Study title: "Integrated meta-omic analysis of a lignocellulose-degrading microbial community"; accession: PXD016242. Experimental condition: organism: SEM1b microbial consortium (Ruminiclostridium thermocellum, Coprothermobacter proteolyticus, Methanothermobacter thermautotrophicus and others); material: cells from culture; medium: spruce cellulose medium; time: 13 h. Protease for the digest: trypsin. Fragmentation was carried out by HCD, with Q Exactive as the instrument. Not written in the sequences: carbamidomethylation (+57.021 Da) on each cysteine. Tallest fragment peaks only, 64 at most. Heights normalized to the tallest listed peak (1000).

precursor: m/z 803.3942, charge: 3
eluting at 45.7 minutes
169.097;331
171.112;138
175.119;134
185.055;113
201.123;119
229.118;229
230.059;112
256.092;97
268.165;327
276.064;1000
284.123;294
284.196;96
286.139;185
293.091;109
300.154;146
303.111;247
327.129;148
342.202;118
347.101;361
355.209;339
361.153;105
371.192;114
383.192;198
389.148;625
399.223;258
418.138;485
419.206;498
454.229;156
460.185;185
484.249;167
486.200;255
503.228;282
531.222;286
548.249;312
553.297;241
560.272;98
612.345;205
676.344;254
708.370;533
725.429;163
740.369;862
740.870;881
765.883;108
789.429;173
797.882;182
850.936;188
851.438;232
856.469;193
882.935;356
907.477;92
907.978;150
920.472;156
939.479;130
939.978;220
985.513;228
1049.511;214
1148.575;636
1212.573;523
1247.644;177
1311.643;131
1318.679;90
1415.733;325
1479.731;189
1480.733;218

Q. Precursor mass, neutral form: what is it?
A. With 1.00728 as the proton mass, (m/z − 1.00728) × 3 = 2407.161 Da.

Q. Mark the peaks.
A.
m/z 175.119: y1
m/z 419.206: y3
m/z 548.249: y4
m/z 676.344: y5
m/z 789.429: y6
m/z 920.472: y7
m/z 1049.511: y8
m/z 1212.573: y9
m/z 1311.643: y10
m/z 1479.731: y12
m/z 740.369: y12^2
m/z 797.882: y13^2
m/z 882.935: y15^2
m/z 939.479: y16^2
m/z 303.111: b3
m/z 418.138: b4
m/z 531.222: b5
m/z 355.209: y3-64
m/z 484.249: y4-64
m/z 612.345: y5-64
m/z 725.429: y6-64
m/z 856.469: y7-64
m/z 985.513: y8-64
m/z 1148.575: y9-64
m/z 1247.644: y10-64
m/z 1318.679: y11-64
m/z 1415.733: y12-64
m/z 708.370: y12-64^2
m/z 765.883: y13-64^2
m/z 850.936: y15-64^2
m/z 907.477: y16-64^2
m/z 503.228: a5
m/z 268.165: int. PAV
m/z 284.123: int. DPA
m/z 284.196: int. LLG
m/z 286.139: int. GLD
m/z 342.202: int. DLL
m/z 347.101: int. ACD
m/z 383.192: int. GLDP
m/z 389.148: int. CDL
m/z 399.223: int. DLLG
m/z 460.185: int. ACDL
m/z 560.272: int. PAVYE
m/z 740.870: y12^2 iso1
m/z 851.438: y15-64^2 iso1
m/z 907.978: y16-64^2 iso1
m/z 939.978: y16^2 iso1
m/z 1480.733: y12 iso1

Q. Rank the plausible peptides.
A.
- AACDLLGLDPAVYEMLKEPM(ox)R, probability 99%

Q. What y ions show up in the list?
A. y1, y3, y4, y5, y6, y7, y8, y9, y10, y12, y13, y15 and y16.

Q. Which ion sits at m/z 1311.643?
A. m/z 1311.643 represents y10, namely the last 10 residues (VYEMLKEPMR), charge 1+.